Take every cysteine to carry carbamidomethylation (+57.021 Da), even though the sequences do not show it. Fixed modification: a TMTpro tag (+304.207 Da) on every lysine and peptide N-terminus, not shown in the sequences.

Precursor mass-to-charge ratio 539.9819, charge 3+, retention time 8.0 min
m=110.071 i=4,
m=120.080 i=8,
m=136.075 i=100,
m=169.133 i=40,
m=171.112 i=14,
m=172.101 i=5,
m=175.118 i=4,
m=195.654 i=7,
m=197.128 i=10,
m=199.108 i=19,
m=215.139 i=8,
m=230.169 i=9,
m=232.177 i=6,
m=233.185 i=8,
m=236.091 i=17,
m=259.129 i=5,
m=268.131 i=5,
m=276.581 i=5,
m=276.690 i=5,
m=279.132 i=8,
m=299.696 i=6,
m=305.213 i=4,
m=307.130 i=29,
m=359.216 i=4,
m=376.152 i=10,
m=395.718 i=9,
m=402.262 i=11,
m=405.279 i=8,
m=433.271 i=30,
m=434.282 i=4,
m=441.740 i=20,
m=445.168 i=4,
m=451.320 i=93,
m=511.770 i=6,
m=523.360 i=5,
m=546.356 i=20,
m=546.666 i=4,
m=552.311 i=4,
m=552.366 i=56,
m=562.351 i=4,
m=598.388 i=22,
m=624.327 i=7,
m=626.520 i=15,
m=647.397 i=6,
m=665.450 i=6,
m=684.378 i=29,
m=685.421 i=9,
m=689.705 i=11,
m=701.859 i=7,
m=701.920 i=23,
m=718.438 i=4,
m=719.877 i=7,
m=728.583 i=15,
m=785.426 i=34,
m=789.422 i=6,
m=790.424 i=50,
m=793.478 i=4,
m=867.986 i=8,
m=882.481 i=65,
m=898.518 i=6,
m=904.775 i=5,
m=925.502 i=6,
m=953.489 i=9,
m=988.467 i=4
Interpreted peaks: 136.075 (imm. Y); 276.690 (y2^2+); 305.213 (intact tag); 405.279 (a1); 433.271 (b1); 451.320 (y1); 546.356 (b2); 552.366 (y2); 647.397 (a3); 665.450 (y3); 790.424 (b4); 953.489 (b5)
Candidate: QLEDYLTK
Confidence in the match: firm
Modifications: only the fixed ones | Formula: C61[13C]14H122N12[15N]4O22 | Calculated monoisotopic mass: 1616.9271 Da | Matched intensity: 40% | Backbone bonds with an ion: 6 of 7 | Protein match: Phospholipase D1 (PLD1, Q13393) | Protein positions: 182-189 | Order not shown by the fragments: E3-D4

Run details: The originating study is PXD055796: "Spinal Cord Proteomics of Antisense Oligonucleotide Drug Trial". The sample originates from Homo sapiens. Recorded for this sample: run type: fraction series; material: spinal cord tissue; extract: high-pH reversed-phase peptide fraction; fraction: 87. Proteins were subjected to digestion with trypsin. Instrument: Orbitrap Astral; fragmentation: HCD.